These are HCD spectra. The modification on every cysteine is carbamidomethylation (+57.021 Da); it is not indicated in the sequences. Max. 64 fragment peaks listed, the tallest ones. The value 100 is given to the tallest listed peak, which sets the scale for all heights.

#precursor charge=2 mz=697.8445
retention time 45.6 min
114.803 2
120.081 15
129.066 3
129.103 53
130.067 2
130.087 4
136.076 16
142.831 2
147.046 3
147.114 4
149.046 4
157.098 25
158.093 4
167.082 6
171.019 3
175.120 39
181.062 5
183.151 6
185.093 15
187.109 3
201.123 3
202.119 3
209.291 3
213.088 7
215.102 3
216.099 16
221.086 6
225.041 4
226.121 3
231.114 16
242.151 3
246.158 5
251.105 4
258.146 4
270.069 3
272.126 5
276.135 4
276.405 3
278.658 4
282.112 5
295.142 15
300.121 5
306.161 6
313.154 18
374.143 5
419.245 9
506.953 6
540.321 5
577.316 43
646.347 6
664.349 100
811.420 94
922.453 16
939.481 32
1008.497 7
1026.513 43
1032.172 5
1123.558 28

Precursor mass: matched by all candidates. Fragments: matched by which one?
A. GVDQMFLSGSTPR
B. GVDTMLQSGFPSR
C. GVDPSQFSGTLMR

Option C: GVDPSQFSGTLMR. Matched b and y ion counts: 4 for A, 4 for B and 11 for C.

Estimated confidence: 99%
Marked peaks: [(664.35, "y6"), (811.42, "y7"), (129.10, "a2"), (577.32, "y5"), (1026.51, "y9"), (175.12, "y1"), (939.48, "y8"), (1123.56, "y10"), (157.10, "b2"), (313.15, "int PSQ"), (922.45, "y8-17"), (216.10, "int SQ"), (185.09, "int PS"), (295.14, "int PSQ-18"), (120.08, "imm(F)"), (419.25, "y3"), (1008.50, "y9-18"), (213.09, "int DP"), (167.08, "int PS-18"), (306.16, "y2"), (300.12, "int DPS"), (272.13, "b3"), (282.11, "int DPS-18"), (276.14, "int QF"), (158.09, "y1-17"), (187.11, "int VD-28"), (215.10, "int VD")]